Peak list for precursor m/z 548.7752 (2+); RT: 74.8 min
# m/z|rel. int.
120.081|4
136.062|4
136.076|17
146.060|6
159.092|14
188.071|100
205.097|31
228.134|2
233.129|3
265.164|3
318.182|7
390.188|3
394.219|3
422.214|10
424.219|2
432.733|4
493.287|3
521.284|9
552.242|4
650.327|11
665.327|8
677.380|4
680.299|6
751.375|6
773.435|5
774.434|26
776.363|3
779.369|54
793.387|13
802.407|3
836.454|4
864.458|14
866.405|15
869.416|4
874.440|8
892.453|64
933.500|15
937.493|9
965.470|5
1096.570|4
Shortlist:
  VQGHVEELW, near certain, 99%
Modified residues: none
Calculated monoisotopic mass: 1095.5349 Da
Explained intensity: 48%
Bond coverage: 6 of 8
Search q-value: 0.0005
Protein match: Echinoderm microtubule-associated protein-like 2 (EML2, O95834)
Protein's organism: Homo sapiens
Residues whose order the peaks leave open: V1-Q2, G3-H4
Fragment ions: 892.45 = b8; 779.37 = b7; 205.10 = y1; 864.46 = a8; 159.09 = imm W; 650.33 = b6; 422.21 = b4; 521.28 = b5; 874.44 = b8-H2O; 318.18 = y2; 751.38 = a7; 869.42 = y7; 390.19 = b7^2; 493.29 = a5; 394.22 = a4; 228.13 = b2

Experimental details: The material is from Homo sapiens. Experimental condition: material: primary tumor tissue (colon); clinical group: gastrointestinal stromal tumor; extract: HLA class I peptides (W6/32 immunoprecipitation). Which protease was used? None; the peptides were measured undigested. MS instrument: Orbitrap Ascend.